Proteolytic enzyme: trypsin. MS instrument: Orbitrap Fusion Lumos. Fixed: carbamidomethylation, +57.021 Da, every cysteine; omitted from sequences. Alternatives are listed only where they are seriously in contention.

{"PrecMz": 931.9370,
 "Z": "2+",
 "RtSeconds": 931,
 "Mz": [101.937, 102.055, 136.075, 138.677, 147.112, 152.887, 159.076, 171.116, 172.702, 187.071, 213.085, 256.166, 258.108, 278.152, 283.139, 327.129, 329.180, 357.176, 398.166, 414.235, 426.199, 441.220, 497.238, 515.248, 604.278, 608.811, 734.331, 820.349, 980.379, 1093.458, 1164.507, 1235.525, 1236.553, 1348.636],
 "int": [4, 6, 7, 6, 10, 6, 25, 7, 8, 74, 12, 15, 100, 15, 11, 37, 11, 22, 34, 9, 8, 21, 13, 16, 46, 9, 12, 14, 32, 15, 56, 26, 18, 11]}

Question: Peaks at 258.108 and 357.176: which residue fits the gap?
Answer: Gap 99.068: valine (V), residue mass 99.068.

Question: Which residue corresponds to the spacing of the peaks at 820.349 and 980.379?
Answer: Observed 160.030, residue mass 160.031, matched to cysteine (C) with carbamidomethylation.

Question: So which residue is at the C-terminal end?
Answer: K, lysine.

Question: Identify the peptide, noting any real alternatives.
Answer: DAAVSALAALCSEYYMK - 99%

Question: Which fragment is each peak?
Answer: 147.112 (y1) | 278.152 (y2) | 441.220 (y3) | 604.278 (y4) | 820.349 (y6) | 980.379 (y7) | 1093.458 (y8) | 1164.507 (y9) | 1235.525 (y10) | 1348.636 (y11) | 187.071 (b2) | 258.108 (b3) | 357.176 (b4) | 515.248 (b6) | 426.199 (b5-H2O) | 497.238 (b6-H2O) | 159.076 (a2) | 329.180 (a4) | 256.166 (int. ALA) | 102.055 (immonium E) | 136.075 (immonium Y)

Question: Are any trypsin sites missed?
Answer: None.

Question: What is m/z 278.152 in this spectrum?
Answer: The peak at m/z 278.152 is y2: the last 2 residues (MK), charge 1+.

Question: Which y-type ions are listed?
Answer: y1, y2, y3, y4, y6, y7, y8, y9, y10 and y11.